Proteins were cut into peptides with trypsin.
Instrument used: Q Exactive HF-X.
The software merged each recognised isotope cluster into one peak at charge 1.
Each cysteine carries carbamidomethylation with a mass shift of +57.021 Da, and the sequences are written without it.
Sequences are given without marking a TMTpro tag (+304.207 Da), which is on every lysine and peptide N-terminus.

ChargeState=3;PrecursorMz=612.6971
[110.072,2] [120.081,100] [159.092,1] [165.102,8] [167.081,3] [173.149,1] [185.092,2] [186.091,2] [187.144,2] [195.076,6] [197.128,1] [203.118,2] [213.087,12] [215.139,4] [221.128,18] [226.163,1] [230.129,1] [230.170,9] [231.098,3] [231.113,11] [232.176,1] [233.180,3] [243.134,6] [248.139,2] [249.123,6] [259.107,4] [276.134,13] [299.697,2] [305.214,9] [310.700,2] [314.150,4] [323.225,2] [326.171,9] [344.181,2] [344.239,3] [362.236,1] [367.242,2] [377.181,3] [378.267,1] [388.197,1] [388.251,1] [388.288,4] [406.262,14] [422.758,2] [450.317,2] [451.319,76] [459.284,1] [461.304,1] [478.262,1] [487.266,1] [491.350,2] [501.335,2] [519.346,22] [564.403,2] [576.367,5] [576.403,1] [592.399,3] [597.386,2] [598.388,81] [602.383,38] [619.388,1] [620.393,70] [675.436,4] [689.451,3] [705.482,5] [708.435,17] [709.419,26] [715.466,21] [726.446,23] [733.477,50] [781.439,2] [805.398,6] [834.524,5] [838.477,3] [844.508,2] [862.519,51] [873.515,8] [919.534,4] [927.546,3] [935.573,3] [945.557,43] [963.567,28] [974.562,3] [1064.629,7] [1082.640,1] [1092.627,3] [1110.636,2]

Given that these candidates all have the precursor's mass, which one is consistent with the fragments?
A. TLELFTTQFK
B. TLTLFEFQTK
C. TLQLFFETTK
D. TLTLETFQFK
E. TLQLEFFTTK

Answer: D (TLTLETFQFK). Matched b and y ions: 8 for A, 6 for B, 4 for C, 14 for D and 4 for E.

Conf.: firm, 99%
Ions assigned: y1 451.319, y1++ 226.163, y2 598.388, y2++ 299.697, y3 726.446, y4 873.515, y5 974.562, b1 406.262, b2 519.346, b3 620.393, b4 733.477, b5 862.519, b6 963.567, b7 1110.636, y3-H2O 708.435, y3-NH3 709.419, b2-H2O 501.335, b3-H2O 602.383, b4-H2O 715.466, b5-H2O 844.508, b6-H2O 945.557, b7-H2O 1092.627, a1 378.267, a2 491.350, a3 592.399, a4 705.482, a5 834.524, a6 935.573, a7 1082.640, internal LT-CO 187.144, internal LT-H2O 197.128, internal ET-H2O 213.087, internal LT 215.139, internal TF-CO 221.128, internal ET 231.098, internal TF-H2O 231.113, internal LE 243.134, internal FQ-CO 248.139, internal TF 249.123, internal FQ 276.134, internal TLE-H2O 326.171, internal TLE 344.181, internal TFQ 377.181, Imm-F 120.081, whole tag 305.214